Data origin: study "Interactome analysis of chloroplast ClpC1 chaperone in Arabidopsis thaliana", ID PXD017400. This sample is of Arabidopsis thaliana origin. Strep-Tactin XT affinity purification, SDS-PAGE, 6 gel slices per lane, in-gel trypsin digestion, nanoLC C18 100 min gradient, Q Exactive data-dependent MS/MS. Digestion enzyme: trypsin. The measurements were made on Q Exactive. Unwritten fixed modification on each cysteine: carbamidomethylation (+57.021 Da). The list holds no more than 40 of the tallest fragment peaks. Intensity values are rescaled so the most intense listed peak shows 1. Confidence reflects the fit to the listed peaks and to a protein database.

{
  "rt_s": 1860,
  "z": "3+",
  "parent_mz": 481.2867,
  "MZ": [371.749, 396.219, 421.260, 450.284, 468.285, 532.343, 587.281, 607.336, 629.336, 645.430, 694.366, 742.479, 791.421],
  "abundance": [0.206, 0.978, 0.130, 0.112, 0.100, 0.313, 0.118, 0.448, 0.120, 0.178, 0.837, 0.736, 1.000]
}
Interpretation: LWEGTLPLGSLKK
Assignment confidence: strong
Alternative assignments: nothing close
Modified residues: none
Theoretical neutral mass: 1440.8341 Da
Mass error: +2.9 ppm
Cleavages seen: 4 of 12
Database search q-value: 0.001
Precursor neutral mass: 1440.838 Da
Order taken from the database: L1-T5, G9-K13
Assignments:
371.749  y7^2
532.343  y5
587.281  b5
645.430  y6
742.479  y7